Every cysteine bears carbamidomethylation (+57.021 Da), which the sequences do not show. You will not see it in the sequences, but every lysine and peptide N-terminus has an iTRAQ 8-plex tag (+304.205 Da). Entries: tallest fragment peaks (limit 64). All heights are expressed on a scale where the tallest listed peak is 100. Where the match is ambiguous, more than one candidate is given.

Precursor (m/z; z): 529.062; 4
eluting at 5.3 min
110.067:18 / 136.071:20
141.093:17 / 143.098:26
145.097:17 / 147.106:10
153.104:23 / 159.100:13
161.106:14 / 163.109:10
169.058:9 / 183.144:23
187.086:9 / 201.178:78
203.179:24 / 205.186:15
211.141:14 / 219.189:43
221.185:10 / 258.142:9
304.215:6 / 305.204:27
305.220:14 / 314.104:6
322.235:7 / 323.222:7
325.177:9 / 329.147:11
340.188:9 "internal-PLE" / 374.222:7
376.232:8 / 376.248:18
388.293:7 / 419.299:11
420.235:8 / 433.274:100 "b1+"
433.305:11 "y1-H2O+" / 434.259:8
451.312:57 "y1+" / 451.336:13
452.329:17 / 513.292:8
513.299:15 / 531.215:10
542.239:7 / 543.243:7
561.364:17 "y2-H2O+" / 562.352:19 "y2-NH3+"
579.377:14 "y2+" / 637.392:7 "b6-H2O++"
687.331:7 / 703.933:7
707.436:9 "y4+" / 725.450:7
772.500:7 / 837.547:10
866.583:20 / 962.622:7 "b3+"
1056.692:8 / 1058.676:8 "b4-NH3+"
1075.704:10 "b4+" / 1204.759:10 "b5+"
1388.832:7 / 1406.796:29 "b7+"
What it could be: {"QKPLESDAGQK": "98%"}
Chemical formula: C71[13C]21H157N24[15N]3O28; Share of listed intensity explained: 30%; Bond coverage: 7 of 10; Neutral mass: 2112.219 Da

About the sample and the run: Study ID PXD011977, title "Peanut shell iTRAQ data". Taxonomy: Arachis hypogaea. Experimental condition: run type: fraction series; material: shell; extract: high-pH reversed-phase peptide fraction; itraq channels: mixed treatment conditions. Proteolysis was carried out with trypsin. Recorded on TripleTOF 5600.